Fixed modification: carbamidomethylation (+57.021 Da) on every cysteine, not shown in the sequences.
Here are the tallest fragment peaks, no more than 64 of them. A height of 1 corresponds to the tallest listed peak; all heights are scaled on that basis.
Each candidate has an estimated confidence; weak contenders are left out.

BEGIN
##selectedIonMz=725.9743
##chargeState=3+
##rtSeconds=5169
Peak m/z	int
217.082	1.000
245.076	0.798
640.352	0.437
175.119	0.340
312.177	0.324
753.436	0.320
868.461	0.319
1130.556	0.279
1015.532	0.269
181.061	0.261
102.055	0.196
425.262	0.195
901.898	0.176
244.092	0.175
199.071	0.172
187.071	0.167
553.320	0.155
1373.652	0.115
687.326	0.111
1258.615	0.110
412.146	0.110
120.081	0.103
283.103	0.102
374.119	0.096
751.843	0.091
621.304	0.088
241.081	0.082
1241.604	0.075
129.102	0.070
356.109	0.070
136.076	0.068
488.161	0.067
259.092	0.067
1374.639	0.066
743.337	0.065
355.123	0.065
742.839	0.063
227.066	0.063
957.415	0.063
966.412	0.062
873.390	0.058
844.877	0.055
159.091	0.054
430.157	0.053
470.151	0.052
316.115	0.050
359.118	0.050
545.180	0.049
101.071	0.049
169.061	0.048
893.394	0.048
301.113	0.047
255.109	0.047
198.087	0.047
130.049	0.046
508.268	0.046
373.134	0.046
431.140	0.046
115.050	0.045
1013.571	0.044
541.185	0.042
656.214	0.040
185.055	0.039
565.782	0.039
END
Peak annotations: 175.119 y1 +R, 312.177 y2 +H, 425.262 y3 +L, 553.320 y4 +Q, 640.352 y5 +S, 753.436 y6 +L, 868.461 y7 +D, 1015.532 y8 +F, 508.268 y8++, 1130.556 y9 +D, 565.782 y9++, 1258.615 y10 +Q, 1373.652 y11 +D, 687.326 y11++, 751.843 y12++ +E, 844.877 y14++ +GE, 873.390 y15++ +G, 901.898 y16++ +G, 966.412 y17++ +E, 245.076 b2 +DE, 374.119 b3 +E, 431.140 b4 +G, 488.161 b5 +G, 545.180 b6 +G, 621.304 y10-NH3++, 742.839 y12-H2O++, 743.337 y12-NH3++, 893.394 y16-NH3++, 957.415 y17-H2O++, 227.066 b2-H2O, 356.109 b3-H2O, 470.151 b5-H2O, 656.214 b7-H2O, 217.082 a2, 115.050 internal-GG, 169.061 internal-EG-H2O, 187.071 internal-EG, 241.081 internal-EE-H2O, 244.092 internal-DQ, 259.092 internal-EE, 301.113 internal-EGGG, 316.115 internal-EEG, 355.123 internal-EDQ-H2O, 359.118 internal-DQD, 373.134 internal-EDQ, 101.071 immonium Q, 102.055 immonium E, 120.081 immonium F
Proposed peptides:
- DEEGGGEEDQDFDLSQLHR	99%
PTMs: none; Theoretical neutral mass: 2174.8988 Da; Intensity explained: 85%; Cleavages seen: 17 of 18; Organism: Mus musculus; Order not shown by the fragments: D1-E2

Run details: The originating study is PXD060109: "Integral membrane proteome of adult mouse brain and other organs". This sample is of Mus musculus origin. The peptides come from proteins digested with trypsin.